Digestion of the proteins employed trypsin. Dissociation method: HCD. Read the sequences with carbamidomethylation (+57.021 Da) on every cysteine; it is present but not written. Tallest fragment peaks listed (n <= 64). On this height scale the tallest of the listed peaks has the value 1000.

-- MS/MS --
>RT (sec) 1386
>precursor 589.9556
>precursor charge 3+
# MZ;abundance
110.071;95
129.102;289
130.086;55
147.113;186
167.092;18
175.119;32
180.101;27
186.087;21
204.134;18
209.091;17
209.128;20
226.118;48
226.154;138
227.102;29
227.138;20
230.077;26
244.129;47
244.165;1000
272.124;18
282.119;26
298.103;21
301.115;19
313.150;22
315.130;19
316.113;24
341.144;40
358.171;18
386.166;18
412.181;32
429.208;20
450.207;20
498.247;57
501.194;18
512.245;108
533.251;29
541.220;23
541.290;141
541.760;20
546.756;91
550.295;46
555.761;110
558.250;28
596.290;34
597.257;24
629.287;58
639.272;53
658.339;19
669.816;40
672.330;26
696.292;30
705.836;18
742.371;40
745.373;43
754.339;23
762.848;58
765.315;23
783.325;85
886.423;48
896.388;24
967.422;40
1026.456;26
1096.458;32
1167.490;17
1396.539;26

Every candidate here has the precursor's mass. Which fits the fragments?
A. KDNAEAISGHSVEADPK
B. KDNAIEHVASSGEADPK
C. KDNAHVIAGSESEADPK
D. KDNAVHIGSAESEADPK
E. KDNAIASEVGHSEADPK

The answer is A, KDNAEAISGHSVEADPK. Counting the matched b and y ions gives 16 for A, 9 for B, 9 for C, 9 for D and 9 for E.

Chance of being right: 99%
Matched peaks:
ion	m/z
immonium H	110.071
y1-18	129.102
y1-17	130.086
y1	147.113
y3(2+)	180.101
internal NA	186.087
b2-18	226.118
y2-18	226.154
b2-17	227.102
y2-17	227.138
internal DN	230.077
b2	244.129
y2	244.165
internal AEA	272.124
internal SGH	282.119
internal EAD-18	298.103
internal DNA	301.115
internal NAE	315.130
internal EAD	316.113
b3-17	341.144
b3	358.171
internal NAEA	386.166
b4-17	412.181
b4	429.208
b10(2+)	512.245
b5-17	541.220
b11-18(2+)	546.756
b11(2+)	555.761
b5	558.250
b12-18(2+)	596.290
b6	629.287
y6	658.339
b13(2+)	669.816
b7	742.371
y7	745.373
b15-17(2+)	754.339
b15(2+)	762.848
b9	886.423